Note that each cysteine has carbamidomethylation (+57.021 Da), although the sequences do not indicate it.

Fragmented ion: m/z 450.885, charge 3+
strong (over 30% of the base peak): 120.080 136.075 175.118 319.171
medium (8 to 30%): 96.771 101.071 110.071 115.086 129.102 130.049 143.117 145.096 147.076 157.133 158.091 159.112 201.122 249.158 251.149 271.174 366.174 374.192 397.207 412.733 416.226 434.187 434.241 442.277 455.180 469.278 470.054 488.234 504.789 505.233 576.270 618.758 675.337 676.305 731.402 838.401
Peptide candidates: {"FDLHYVAADGSR": "99%"}
Mods: none
Calculated mass: 1349.6364 Da
Intensity explained: 53%
Bond coverage: 7 of 11
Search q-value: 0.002
Observed mass: 1349.633 Da
Residues the ladder does not order: F1-L3, A8-D9, G10-S11
Marked peaks: [(175.12, "y1"), (120.08, "imm. F"), (136.08, "imm. Y"), (319.17, "y3"), (576.27, "y6"), (505.23, "y5"), (110.07, "imm. H"), (838.40, "y8"), (675.34, "y7"), (676.31, "b5"), (158.09, "y1-NH3"), (366.17, "int. DLH"), (488.23, "y9²⁺"), (251.15, "int. LH")]

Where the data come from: The proteins were cleaved with trypsin. Peptides were fragmented with HCD and the spectra were recorded on Q Exactive.